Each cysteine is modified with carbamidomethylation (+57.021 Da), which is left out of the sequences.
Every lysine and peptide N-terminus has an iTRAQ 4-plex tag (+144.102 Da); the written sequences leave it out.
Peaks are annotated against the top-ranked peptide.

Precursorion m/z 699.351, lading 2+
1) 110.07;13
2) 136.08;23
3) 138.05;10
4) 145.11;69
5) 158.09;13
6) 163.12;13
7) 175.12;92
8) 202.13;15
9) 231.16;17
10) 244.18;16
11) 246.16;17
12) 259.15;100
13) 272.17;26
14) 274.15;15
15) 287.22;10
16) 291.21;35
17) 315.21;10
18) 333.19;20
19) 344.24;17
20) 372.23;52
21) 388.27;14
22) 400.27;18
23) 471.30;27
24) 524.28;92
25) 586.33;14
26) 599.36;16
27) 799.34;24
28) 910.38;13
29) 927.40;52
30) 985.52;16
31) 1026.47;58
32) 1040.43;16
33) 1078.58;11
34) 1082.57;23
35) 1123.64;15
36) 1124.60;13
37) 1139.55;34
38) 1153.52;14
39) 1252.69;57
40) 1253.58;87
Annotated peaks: {"y1": 175.12, "y4": 524.28, "y6": 799.34, "y7": 927.40, "y8": 1026.47, "y9": 1139.55, "b1": 259.15, "b2": 372.23, "b3": 471.30, "b4": 599.36, "y1-NH3": 158.09, "y7-NH3": 910.38, "a1": 231.16, "a2": 344.24, "imm(Y)": 136.08, "whole tag": 145.11}
Ranked matches:
#1 NIVQCDSYVR (99%)
Modified residues: only the fixed ones
Molecular formula: C56[13C]3H96N17[15N]O19S
Monoisotopic mass: 1396.6891 Da
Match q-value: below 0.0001
Protein match: NFX1-type zinc finger-containing protein 1 (Znfx1, Q8R151)
Protein positions: 528-537
Species: Mus musculus
Neutral mass: 1396.687 Da

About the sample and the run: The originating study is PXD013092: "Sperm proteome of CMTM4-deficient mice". The biological material was derived from Mus musculus. Sample conditions: material: sperm; itraq mix: Cmtm4 knockout and wild type. Proteins were digested with trypsin. Acquired on Q Exactive.